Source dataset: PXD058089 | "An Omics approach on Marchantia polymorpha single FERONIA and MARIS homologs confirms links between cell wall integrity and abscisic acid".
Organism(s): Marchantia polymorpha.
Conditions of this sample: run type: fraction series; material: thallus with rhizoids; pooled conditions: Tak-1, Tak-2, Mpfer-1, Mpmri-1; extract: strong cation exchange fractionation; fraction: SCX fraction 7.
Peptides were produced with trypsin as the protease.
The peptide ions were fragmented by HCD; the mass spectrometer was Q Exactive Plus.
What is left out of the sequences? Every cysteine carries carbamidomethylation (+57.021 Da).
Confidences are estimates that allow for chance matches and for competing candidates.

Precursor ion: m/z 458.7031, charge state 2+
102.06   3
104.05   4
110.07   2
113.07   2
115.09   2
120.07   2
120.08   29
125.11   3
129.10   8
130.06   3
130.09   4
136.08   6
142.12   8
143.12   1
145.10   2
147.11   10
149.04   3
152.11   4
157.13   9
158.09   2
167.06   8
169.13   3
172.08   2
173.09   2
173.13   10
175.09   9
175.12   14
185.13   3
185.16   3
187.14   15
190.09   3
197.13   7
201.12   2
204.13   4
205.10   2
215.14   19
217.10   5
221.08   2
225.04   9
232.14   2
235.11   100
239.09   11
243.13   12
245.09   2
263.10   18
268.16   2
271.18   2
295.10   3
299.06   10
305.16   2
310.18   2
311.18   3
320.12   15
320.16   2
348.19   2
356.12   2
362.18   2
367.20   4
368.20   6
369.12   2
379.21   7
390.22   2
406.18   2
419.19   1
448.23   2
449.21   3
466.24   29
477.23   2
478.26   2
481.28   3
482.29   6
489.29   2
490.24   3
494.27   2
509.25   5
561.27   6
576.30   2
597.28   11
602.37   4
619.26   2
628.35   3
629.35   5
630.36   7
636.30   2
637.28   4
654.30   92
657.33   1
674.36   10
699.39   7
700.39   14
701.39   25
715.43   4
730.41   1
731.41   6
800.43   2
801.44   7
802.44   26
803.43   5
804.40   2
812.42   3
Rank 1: DFGMSGFR
Probability: 99%
Chemical formula: C40H57N11O12S | Theoretical neutral mass: 915.3909 Da | Precursor error: +0.8 ppm | Matched intensity: 45% | Backbone bonds with an ion: 5 of 7
Peaks accounted for:
- 175.12: y1 +R
- 379.21: y3 +GF
- 466.24: y4 +S
- 597.28: y5 +M
- 654.30: y6 +G
- 263.10: b2 +DF
- 320.12: b3 +G
- 158.09: y1-17
- 305.16: y2-17
- 362.18: y3-17
- 448.23: y4-18
- 449.21: y4-17
- 636.30: y6-18
- 637.28: y6-17
- 245.09: b2-18
- 235.11: a2
- 205.10: int. FG
- 104.05: Imm-M
- 120.08: Imm-F